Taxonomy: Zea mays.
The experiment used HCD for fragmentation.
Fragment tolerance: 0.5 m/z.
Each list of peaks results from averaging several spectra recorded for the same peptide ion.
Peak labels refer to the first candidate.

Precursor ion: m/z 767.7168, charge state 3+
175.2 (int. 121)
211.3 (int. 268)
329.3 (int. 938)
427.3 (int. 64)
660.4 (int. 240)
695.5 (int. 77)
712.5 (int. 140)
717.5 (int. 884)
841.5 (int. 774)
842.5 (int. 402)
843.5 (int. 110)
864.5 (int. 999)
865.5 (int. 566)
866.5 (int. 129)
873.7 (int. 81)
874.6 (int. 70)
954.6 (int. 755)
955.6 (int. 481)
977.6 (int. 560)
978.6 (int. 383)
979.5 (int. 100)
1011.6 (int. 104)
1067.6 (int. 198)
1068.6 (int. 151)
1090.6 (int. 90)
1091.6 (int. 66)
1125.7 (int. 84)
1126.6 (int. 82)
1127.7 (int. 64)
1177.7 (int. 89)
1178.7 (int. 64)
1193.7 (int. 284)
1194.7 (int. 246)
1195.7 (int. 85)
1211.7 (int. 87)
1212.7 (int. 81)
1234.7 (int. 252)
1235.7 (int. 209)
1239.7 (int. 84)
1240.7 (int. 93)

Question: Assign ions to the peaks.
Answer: 175.2 -> y1+; 329.3 -> y3+; 660.4 -> y6+; 717.5 -> y7+; 864.5 -> y8+; 977.6 -> y9+; 1090.6 -> y10+; 1177.7 -> y11+; 1234.7 -> y12+; 712.5 -> b7+; 841.5 -> b8+; 954.6 -> b9+; 1067.6 -> b10+; 1211.7 -> b12+; 427.3 -> y4-NH3+; 695.5 -> b7-NH3+; 1193.7 -> b12-H2O+; 842.5 -> b8+ isotope; 865.5 -> y8+ isotope; 955.6 -> b9+ isotope; 978.6 -> y9+ isotope; 1068.6 -> b10+ isotope; 1091.6 -> y10+ isotope; 1178.7 -> y11+ isotope; 1194.7 -> b12-H2O+ isotope; 1212.7 -> b12+ isotope; 1235.7 -> y12+ isotope

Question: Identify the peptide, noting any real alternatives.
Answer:
  SHVDSSVELIGSLLFGSEDGPR 0.99